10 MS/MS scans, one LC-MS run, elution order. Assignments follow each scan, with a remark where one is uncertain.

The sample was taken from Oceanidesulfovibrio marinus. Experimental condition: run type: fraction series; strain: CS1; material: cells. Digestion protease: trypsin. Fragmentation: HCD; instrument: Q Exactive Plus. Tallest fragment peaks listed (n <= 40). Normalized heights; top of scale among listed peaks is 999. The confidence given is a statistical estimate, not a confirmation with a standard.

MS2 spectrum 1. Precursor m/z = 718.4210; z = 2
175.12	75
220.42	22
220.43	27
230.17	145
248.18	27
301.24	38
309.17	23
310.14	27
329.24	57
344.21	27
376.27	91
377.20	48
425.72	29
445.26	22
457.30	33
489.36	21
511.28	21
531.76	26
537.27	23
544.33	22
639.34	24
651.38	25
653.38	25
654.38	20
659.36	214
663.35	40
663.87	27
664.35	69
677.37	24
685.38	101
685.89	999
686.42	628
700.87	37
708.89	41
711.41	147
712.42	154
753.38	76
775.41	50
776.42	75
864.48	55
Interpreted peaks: 376.27: y(1) | 489.36: y(2) | 329.24: b(1) | 457.30: b(2) | 301.24: a(1) | 686.42: prec-CH4SO²⁺ | 230.17: tag ion
Rank 1: [+229.1629]-VQTGQGM[+15.9949]LK[+229.1629] (0.50)
Measured neutral mass: 1434.827 Da

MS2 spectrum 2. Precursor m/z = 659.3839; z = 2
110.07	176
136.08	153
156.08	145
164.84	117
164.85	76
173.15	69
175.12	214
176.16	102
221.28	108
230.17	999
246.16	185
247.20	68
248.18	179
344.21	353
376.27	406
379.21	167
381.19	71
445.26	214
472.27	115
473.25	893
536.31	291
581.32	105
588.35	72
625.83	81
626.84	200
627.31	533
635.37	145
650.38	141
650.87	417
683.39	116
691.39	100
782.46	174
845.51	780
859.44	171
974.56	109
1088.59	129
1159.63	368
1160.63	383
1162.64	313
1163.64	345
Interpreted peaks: 376.27: y(1) | 536.31: y(2) | 635.37: y(3) | 845.51: y(5) | 974.56: y(6) | 344.21: b(1) | 473.25: b(2) | 683.39: b(4) | 782.46: b(5) | 445.26: a(2) | 650.38: prec-H2O²⁺ | 650.87: prec-NH3²⁺ | 230.17: tag ion
Rank 1: [+229.1629]-NQ[+0.9840]PLVC[+57.0215]K[+229.1629] (0.99)
Chemical formula: C52[13C]8H102N12[15N]2O16S; Precursor mass error: +0.3 ppm; Matched intensity: 52%; Taxon: Oceanidesulfovibrio marinus; Measured neutral mass: 1316.753 Da; Order not fixed by the main ion series: P3-L4

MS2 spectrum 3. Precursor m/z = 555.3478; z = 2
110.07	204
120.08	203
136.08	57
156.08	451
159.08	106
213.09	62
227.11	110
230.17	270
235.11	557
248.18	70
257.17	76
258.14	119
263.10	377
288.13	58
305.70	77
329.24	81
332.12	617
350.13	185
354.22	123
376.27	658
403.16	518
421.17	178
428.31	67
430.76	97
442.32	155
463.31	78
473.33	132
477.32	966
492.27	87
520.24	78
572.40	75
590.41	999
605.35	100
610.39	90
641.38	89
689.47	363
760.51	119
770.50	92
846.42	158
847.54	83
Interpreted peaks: 156.08: y(1) | 227.11: y(2) | 329.24: b(1) | 428.31: b(2) | 770.50: b(6) | 110.07: H immonium | 230.17: tag ion
Rank 1: [+229.1629]-VVLAGTLAH (0.70)
Measured neutral mass: 1108.681 Da

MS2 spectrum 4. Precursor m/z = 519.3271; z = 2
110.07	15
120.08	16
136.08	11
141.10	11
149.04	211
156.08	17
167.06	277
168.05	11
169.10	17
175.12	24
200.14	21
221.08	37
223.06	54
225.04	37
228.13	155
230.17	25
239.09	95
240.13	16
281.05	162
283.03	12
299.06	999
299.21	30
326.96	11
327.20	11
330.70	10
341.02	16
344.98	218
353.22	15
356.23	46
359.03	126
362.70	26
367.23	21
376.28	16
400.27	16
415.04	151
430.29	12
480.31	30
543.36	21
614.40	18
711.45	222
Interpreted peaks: 175.12: y(1) | 543.36: y(5) | 614.40: y(6) | 711.45: y(7) | 356.23: y(7)²⁺ | 228.13: b(3) | 327.20: b(4) | 200.14: a(3) | 299.21: a(4)
Rank 1: GGLVPAAIIAR (0.99)
Chemical formula: C47H84N14O12; Precursor mass error: +0.3 ppm; Matched intensity: 17%; Taxon: Oceanidesulfovibrio marinus; Measured neutral mass: 1036.640 Da; Order not fixed by the main ion series: G1-L3, A7-A10

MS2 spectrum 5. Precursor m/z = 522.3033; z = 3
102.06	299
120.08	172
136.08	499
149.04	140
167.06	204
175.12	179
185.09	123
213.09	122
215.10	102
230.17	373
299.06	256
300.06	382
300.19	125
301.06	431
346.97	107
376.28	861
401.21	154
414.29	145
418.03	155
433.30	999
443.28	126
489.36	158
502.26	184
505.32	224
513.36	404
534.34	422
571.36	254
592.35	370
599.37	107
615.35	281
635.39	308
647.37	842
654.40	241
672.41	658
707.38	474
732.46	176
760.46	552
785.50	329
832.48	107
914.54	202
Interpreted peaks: 175.12: y(1) | 401.21: y(3) | 502.26: y(4) | 615.35: y(5) | 414.29: b(2) | 513.36: b(3) | 832.48: b(6)-H2O | 102.06: E immonium | 136.08: Y immonium | 230.17: tag ion
Rank 1: [+229.1629]-ALVYSSVLTPER via the M+1 peak (0.80)
Measured neutral mass: 1563.888 Da (M+1 peak)

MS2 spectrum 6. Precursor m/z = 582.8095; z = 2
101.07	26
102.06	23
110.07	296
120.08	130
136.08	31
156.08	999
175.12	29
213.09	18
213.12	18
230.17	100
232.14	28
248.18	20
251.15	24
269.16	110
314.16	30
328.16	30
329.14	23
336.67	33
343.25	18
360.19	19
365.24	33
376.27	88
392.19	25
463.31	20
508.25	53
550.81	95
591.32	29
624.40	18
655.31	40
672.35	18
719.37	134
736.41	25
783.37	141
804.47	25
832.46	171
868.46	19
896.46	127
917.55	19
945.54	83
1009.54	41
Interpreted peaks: 156.08: y(1) | 269.16: y(2) | 508.25: b(2) | 655.31: b(3) | 783.37: b(4) | 896.46: b(5) | 1009.54: b(6) | 251.15: y(2)-H2O | 591.32: b(3)-CH4SO | 719.37: b(4)-CH4SO | 832.46: b(5)-CH4SO | 945.54: b(6)-CH4SO | 868.46: a(5) | 550.81: prec-CH4SO²⁺ | 101.07: Q immonium | 110.07: H immonium | 120.08: F immonium | 230.17: tag ion
Rank 1: [+229.1629]-MM[+15.9949]FQLIH (0.60) or [+229.1629]-M[+15.9949]MFQLIH (0.40)
Taxon: Oceanidesulfovibrio marinus; Measured neutral mass: 1163.604 Da

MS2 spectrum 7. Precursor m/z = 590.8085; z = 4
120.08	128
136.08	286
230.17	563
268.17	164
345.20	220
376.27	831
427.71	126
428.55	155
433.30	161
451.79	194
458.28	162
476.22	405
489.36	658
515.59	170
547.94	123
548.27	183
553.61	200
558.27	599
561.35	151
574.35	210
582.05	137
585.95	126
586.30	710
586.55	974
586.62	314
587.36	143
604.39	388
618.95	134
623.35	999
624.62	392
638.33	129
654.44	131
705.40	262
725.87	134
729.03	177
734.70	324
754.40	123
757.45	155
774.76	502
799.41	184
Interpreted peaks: 376.27: y(1) | 489.36: y(2) | 604.39: y(3) | 427.71: y(5)²⁺ | 558.27: y(7)²⁺ | 345.20: b(1) | 458.28: b(2) | 451.79: b(4)²⁺ | 623.35: b(7)²⁺ | 587.36: y(3)-NH3 | 476.22: y(6)-NH3²⁺ | 586.30: prec-H2O⁴⁺ | 586.55: prec-NH3⁴⁺ | 120.08: F immonium | 230.17: tag ion
Rank 1: [+229.1629]-DLSK[+229.1629]PMDFNPDDIK[+229.1629] + a calcium ion in place of two protons (+37.947 Da) (site open) (0.90)
Taxon: Oceanidesulfovibrio marinus; Measured neutral mass: 2359.205 Da

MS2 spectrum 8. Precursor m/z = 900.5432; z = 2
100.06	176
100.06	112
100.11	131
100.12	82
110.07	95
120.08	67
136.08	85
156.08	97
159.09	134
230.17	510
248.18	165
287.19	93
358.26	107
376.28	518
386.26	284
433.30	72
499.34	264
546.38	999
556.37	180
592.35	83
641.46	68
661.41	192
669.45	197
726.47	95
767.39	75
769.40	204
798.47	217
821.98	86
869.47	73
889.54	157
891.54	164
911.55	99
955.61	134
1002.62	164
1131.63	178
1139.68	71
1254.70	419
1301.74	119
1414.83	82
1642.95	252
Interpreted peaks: 376.28: y(1) | 546.38: y(3) | 661.41: y(4) | 798.47: y(5) | 911.55: y(6) | 1131.63: y(8) | 1301.74: y(10) | 1414.83: y(11) | 287.19: b(1) | 386.26: b(2) | 499.34: b(3) | 556.37: b(4) | 669.45: b(5) | 726.47: b(6) | 889.54: b(7) | 1002.62: b(8) | 1139.68: b(9) | 1254.70: b(10) | 358.26: a(2) | 641.46: a(5) | 891.54: prec-H2O²⁺ | 110.07: H immonium | 136.08: Y immonium | 230.17: tag ion
Rank 1: [+229.1629]-GVLGLGYLHN[+0.9840]GLK[+229.1629] (0.99)
Chemical formula: C78[13C]8H140N18[15N]2O21; Precursor mass error: +0.4 ppm; Matched intensity: 73%; Taxon: Oceanidesulfovibrio marinus; Measured neutral mass: 1799.072 Da; Order not fixed by the main ion series: G11-L12

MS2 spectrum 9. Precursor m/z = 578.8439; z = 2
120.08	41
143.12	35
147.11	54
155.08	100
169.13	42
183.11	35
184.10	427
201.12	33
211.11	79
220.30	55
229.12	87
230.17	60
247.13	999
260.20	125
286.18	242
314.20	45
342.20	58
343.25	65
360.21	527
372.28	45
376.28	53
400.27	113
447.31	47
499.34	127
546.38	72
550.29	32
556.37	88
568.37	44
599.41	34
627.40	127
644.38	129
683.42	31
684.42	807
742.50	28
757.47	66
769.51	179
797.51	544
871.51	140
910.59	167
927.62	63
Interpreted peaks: 286.18: y(3) | 343.25: b(1) | 644.38: b(4) | 757.47: b(5) | 871.51: b(6) | 230.17: tag ion
Rank 1: [+229.1629]-IVSDLNPGL (0.55)
Measured neutral mass: 1155.673 Da

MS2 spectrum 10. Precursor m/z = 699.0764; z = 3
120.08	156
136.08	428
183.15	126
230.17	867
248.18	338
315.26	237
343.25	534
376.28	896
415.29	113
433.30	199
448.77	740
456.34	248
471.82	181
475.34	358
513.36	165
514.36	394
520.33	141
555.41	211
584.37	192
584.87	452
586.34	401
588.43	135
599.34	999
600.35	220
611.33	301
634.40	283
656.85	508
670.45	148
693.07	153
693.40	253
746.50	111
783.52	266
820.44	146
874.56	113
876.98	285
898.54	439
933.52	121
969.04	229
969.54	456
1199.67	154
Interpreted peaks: 376.28: y(1) | 475.34: y(2) | 588.43: y(3) | 746.50: y(5) | 874.56: y(6) | 599.34: y(9)²⁺ | 656.85: y(10)²⁺ | 820.44: y(13)²⁺ | 876.98: y(14)²⁺ | 343.25: b(1) | 456.34: b(2) | 555.41: b(3) | 783.52: b(5) | 898.54: b(6) | 315.26: a(1) | 693.07: prec-H2O³⁺ | 230.17: tag ion | 693.40: prec-H2O³⁺+i
Rank 1: [+229.1629]-IIVLDDVSDQGTLVK[+229.1629] and a sodium ion in place of a proton (+21.982 Da), position not fixed by the fragments (0.90)
Taxon: Oceanidesulfovibrio marinus; Measured neutral mass: 2094.207 Da